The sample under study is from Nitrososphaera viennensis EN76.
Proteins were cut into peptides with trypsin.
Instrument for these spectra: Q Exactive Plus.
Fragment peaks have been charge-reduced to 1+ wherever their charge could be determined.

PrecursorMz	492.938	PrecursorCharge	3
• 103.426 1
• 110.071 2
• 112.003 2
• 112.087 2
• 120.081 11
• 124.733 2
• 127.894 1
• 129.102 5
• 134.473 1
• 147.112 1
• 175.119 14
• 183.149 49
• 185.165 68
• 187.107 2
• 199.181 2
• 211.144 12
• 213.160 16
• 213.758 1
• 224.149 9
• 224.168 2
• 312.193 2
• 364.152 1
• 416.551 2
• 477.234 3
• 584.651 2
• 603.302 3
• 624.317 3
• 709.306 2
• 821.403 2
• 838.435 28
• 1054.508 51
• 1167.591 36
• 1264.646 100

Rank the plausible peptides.
IVPLTDFASAMRR (very high, 99%)

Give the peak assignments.
y1 at 175.12; y7 at 838.44; y8++ at 477.23; y9 at 1054.51; y10 at 1167.59; y11 at 1264.65; b2 at 213.16; y5-NH3 at 603.30; y7-NH3 at 821.40; y11-NH3++ at 624.32; a2 at 185.17; internal PL-CO at 183.15; internal PL at 211.14; internal PLT at 312.19; internal TDF at 364.15; Imm-R-NH3 at 112.09; Imm-F at 120.08

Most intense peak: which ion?
For m/z 1264.646, the assignment is y11: the last 11 residues (PLTDFASAMRR), charge 1+.

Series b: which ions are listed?
b2.